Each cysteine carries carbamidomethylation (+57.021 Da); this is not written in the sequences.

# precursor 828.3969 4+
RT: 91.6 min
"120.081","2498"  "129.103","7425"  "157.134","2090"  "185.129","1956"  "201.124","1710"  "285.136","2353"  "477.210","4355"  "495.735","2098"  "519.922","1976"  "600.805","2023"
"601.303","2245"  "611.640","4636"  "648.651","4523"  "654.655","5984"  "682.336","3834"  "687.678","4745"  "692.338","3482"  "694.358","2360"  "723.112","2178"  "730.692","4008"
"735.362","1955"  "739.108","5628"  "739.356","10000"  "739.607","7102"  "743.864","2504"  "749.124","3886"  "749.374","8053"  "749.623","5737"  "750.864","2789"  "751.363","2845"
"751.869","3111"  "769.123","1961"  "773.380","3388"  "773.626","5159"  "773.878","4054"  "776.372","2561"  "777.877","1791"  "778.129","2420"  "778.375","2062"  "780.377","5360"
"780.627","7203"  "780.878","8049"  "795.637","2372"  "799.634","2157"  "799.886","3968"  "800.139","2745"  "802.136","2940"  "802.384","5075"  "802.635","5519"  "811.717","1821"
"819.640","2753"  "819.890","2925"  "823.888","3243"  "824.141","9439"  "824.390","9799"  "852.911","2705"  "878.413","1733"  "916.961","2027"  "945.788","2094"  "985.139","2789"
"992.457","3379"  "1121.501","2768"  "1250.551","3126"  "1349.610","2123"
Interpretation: DSN[Deamidated]SRRATTPLYHGFKEVEENWSKHFSS
How sure: 85%
Also possible: something unlisted, probability 15%
Molecular formula: C145H212N42O48; Calculated monoisotopic mass: 3309.5439 Da; Backbone bonds with an ion: 17 of 27; Order taken from the database: S4-T9, P10-L11, S23-K24, H25-S28
Fragment ions: 477.210 y4 | 692.338 y6 | 878.413 y7 | 992.457 y8 | 1121.501 y9 | 1250.551 y10 | 1349.610 y11 | 749.124 y25^4 | 777.877 y26^4 | 799.634 y27^4 | 495.735 b9^2 | 600.805 b11^2 | 682.336 b12^2 | 750.864 b13^2 | 519.922 b14^3 | 852.911 b15^2 | 916.961 b16^2 | 611.640 b16^3 | 654.655 b17^3 | 687.678 b18^3 | 730.692 b19^3 | 811.717 b21^3 | 823.888 parent-18^4 | 824.141 parent-17^4 | 120.081 imm(F) | 601.303 b11^2 13C | 749.374 y25^4 13C | 749.623 y25^4 13C2 | 751.363 b13^2 13C | 751.869 b13^2 13C2 | 778.129 y26^4 13C | 778.375 y26^4 13C2 | 799.886 y27^4 13C | 800.139 y27^4 13C2 | 824.390 parent-17^4 13C

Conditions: Enzyme: Asp-N. Acquired on Orbitrap Exploris 480 with HCD.